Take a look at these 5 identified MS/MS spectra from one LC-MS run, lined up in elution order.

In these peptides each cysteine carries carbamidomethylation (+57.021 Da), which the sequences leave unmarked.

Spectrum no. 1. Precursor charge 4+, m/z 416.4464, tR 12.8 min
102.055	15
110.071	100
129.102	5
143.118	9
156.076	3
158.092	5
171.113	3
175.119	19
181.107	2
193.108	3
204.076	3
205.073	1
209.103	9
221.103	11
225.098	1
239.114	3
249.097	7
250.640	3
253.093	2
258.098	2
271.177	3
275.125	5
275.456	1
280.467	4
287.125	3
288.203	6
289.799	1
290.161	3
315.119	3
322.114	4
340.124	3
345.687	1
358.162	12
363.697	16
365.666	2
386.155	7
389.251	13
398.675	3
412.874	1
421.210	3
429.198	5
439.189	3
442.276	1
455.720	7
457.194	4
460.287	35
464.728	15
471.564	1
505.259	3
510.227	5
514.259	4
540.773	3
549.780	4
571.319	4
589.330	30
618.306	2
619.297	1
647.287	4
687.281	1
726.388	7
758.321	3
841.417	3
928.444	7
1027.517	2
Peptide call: [Acetyl]-M[Oxidation]THHAVSDHEATLR
Conf.: 99%
Peak assignments: 102.055 imm E | 110.071 imm H | 143.118 internal AV-CO | 158.092 y_1-NH3 | 171.113 internal AV | 175.119 y_1 | 181.107 internal HA-CO | 209.103 internal HA | 221.103 internal TH-H2O | 225.098 internal DH-CO | 239.114 internal TH | 253.093 internal DH | 271.177 y_2-NH3 | 275.125 internal HH | 288.203 y_2 | 322.114 internal SDH-H2O | 340.124 internal SDH | 363.697 y_6++ | 389.251 y_3 | 421.210 y_7++ | 442.276 y_4-H2O | 455.720 y_8-H2O++ | 460.287 y_4 | 464.728 y_8++ | 505.259 y_9-H2O++ | 514.259 y_9++ | 540.773 y_10-H2O++ | 549.780 y_10++ | 571.319 y_5-H2O | 589.330 y_5 | 618.306 y_11++ | 726.388 y_6 | 841.417 y_7 | 928.444 y_8 | 1027.517 y_9

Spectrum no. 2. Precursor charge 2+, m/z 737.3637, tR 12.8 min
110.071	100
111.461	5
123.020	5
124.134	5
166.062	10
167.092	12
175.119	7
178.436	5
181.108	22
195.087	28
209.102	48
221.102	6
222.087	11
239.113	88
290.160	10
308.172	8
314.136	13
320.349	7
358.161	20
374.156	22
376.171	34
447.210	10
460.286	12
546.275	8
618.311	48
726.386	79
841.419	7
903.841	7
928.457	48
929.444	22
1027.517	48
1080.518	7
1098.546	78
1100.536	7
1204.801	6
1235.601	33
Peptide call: THHAVSDHEATLR
Conf.: 99%
Peak assignments: 110.071 imm H | 175.119 y_1 | 181.108 internal HA-CO | 209.102 internal HA | 221.102 b_2-H2O | 239.113 b_2 | 308.172 internal HAV | 358.161 b_3-H2O | 376.171 b_3 | 447.210 b_4 | 460.286 y_4 | 546.275 b_5 | 618.311 y_11++ | 726.386 y_6 | 841.419 y_7 | 928.457 y_8 | 1027.517 y_9 | 1098.546 y_10 | 1235.601 y_11

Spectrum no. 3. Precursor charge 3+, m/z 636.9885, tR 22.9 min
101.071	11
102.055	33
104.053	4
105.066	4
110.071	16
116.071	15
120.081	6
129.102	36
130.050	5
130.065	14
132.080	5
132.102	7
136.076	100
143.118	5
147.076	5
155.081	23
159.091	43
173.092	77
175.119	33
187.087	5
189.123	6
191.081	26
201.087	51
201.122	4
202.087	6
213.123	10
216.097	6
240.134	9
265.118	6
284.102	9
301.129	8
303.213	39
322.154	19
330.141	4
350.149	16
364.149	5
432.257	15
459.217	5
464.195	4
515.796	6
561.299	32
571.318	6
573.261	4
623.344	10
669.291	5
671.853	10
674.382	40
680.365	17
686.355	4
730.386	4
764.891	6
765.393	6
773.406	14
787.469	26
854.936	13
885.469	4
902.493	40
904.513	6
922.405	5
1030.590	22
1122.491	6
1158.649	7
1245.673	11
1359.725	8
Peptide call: AEYWNSQKDLLEQ[Deamidated]KR
Conf.: 99%
Peak assignments: 101.071 imm Q | 102.055 imm E | 136.076 imm Y | 159.091 imm W | 173.092 a_2 | 175.119 y_1 | 201.087 b_2 | 216.097 internal SQ | 301.129 internal WN | 303.213 y_2 | 322.154 internal YW-CO | 330.141 internal NSQ | 350.149 internal YW | 364.149 b_3 | 432.257 y_3 | 459.217 internal SQKD | 464.195 internal YWN | 515.796 y_8++ | 561.299 y_4 | 571.318 y_9-NH3++ | 623.344 y_10++ | 671.853 y_11-NH3++ | 674.382 y_5 | 680.365 y_11++ | 764.891 y_12-NH3++ | 765.393 y_12-NH3++ isotope | 773.406 y_12++ | 787.469 y_6 | 854.936 y_13++ | 885.469 y_7-NH3 | 902.493 y_7 | 1030.590 y_8 | 1122.491 b_9 | 1158.649 y_9 | 1245.673 y_10 | 1359.725 y_11

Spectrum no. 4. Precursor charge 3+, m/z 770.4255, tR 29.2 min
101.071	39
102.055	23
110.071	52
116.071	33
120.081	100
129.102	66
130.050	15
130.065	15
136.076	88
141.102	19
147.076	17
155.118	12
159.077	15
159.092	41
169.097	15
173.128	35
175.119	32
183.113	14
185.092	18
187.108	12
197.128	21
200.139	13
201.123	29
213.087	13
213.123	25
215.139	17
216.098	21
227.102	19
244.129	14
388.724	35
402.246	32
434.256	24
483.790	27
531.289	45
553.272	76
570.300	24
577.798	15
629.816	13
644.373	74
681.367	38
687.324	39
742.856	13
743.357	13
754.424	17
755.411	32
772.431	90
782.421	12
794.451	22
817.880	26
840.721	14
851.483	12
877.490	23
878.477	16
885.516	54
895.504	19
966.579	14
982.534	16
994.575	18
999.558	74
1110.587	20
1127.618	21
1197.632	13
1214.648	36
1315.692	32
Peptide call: [Gln->pyro-Glu]-QGRLDKLTVTSQNLQLENLR
Conf.: 99%
Peak assignments: 101.071 imm Q | 102.055 imm E | 173.128 internal TV-CO | 175.119 y_1 | 183.113 internal TV-H2O | 197.128 internal LT-H2O | 201.123 internal TV | 215.139 internal LT | 216.098 internal SQ | 244.129 internal DK | 388.724 b_7-H2O++ | 402.246 y_3 | 434.256 y_7-H2O++ | 531.289 y_4 | 553.272 b_5 | 644.373 y_5 | 681.367 b_6 | 754.424 y_6-H2O | 755.411 y_6-NH3 | 772.431 y_6 | 794.451 b_7 | 877.490 b_8-H2O | 878.477 b_8-NH3 | 885.516 y_7 | 895.504 b_8 | 966.579 a_9 | 982.534 y_8-NH3 | 994.575 b_9 | 999.558 y_8 | 1110.587 y_9-NH3 | 1127.618 y_9 | 1197.632 y_10-NH3 | 1214.648 y_10 | 1315.692 y_11

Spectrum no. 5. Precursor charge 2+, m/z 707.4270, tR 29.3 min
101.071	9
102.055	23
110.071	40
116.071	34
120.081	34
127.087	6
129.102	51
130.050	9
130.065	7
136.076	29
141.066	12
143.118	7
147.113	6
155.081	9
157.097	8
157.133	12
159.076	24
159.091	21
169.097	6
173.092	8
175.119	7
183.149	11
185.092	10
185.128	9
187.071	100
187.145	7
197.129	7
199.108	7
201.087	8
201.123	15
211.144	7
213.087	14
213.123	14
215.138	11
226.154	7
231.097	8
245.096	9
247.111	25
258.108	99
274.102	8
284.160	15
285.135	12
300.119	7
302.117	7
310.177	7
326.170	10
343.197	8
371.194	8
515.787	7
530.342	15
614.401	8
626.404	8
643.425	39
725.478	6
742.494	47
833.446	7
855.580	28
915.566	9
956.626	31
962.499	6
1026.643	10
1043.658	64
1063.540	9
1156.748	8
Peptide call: GEALSTLVLNRLK
Conf.: 99%
Peak assignments: 102.055 imm E | 129.102 y_1-H2O | 147.113 y_1 | 157.133 internal AL-CO | 159.076 a_2 | 173.092 internal EA-CO | 185.128 internal AL | 187.071 b_2 | 187.145 internal TL-CO | 197.129 internal TL-H2O | 201.087 internal EA | 201.123 internal LS | 215.138 internal TL | 258.108 b_3 | 343.197 a_4 | 371.194 b_4 | 530.342 y_4 | 626.404 y_5-NH3 | 643.425 y_5 | 742.494 y_6 | 855.580 y_7 | 956.626 y_8 | 1043.658 y_9 | 1156.748 y_10

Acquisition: organism=Homo sapiens. The sample: strain: EBV-transformed B-lymphoblastoid cell line; material: cells; medium: RPMI with 10% fetal calf serum; extract: HLA-DQ bound peptides, anti-DQ affinity purification and acid elution; method: nano-LC C18, Q Exactive data-dependent acquisition, positive mode. How were the ions fragmented? By HCD.